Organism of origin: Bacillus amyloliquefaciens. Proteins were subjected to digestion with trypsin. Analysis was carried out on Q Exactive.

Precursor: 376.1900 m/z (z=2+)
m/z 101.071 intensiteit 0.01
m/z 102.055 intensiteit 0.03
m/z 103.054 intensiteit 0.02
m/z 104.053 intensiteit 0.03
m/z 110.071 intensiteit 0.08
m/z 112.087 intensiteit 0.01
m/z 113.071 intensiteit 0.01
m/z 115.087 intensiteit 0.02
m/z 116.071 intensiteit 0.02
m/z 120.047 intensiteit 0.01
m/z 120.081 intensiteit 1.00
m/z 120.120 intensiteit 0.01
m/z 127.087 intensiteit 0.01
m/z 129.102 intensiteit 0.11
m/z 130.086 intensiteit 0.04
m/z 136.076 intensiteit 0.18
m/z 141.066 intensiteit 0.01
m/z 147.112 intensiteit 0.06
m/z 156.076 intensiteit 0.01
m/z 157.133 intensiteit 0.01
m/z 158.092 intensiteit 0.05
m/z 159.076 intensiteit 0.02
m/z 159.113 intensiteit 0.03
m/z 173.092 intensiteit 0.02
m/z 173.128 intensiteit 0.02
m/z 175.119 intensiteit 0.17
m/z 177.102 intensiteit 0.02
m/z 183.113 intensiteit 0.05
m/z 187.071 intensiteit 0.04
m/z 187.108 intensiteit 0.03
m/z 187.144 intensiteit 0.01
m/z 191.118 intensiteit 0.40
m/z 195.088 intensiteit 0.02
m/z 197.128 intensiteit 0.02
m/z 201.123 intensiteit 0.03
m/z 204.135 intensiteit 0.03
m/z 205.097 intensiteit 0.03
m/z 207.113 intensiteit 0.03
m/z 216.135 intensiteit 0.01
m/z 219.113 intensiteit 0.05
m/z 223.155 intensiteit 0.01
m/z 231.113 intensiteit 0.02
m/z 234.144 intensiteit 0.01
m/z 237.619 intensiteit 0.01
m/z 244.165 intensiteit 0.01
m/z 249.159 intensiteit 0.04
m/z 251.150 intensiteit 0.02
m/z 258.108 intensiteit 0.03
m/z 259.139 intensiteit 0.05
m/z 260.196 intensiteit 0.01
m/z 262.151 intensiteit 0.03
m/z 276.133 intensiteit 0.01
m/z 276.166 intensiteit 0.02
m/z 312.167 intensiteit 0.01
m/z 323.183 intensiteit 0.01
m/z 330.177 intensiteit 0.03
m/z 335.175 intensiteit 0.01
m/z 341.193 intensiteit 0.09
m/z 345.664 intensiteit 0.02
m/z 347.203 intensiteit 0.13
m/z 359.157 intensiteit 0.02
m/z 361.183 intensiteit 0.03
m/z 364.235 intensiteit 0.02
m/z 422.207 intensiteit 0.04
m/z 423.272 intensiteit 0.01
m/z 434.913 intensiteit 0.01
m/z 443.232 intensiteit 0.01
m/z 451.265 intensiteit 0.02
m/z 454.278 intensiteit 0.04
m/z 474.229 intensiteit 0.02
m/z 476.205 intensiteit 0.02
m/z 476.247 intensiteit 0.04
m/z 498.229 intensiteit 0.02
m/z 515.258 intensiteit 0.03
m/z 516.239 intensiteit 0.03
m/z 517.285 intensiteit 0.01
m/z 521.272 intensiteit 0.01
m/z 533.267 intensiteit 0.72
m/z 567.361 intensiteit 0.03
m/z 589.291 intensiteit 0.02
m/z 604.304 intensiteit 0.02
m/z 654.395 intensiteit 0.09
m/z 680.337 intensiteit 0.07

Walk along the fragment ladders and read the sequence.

Given a precursor m/z of 376.1900 and a charge of 2+, the neutral mass equals 750.365 Da.

Start at 19.018 (water plus a proton) and follow the y series from the C-terminus:
y1 175.119: +156.101 = R
y2 276.166: +101.047 = T
y3 347.203: +71.037 = A
y4 476.247: +129.044 = E
y5 533.267: +57.020 = G
y6 680.337: +147.070 = F
Beyond the last y ion, up to the whole peptide (MH+): 71.04 = A

Beginning at a proton (1.007), read the b ions from the N-terminus:
b2 219.113: +218.106 = a gap that fits A + F (order open)
b3 276.133: +57.020 = G

Sequence matched: AFGEATR (theoretical mass 750.366 Da).

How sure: very strong
Peak assignments: 120.08 is F immonium; 533.27 is y5; 191.12 is a2; 175.12 is y1; 347.20 is y3; 680.34 is y6; 259.14 is y2-NH3; 219.11 is b2; 158.09 is y1-NH3; 476.25 is y4; 187.07 is internal GE; 102.06 is E immonium; 515.26 is y5-H2O; 330.18 is y3-NH3; 258.11 is internal GEA; 516.24 is y5-NH3; 205.10 is internal FG; 173.09 is internal AT; 177.10 is internal FG-CO; 159.08 is internal GE-CO; 276.17 is y2; 359.16 is internal GEAT; 276.13 is b3; 112.09 is R-NH3 immonium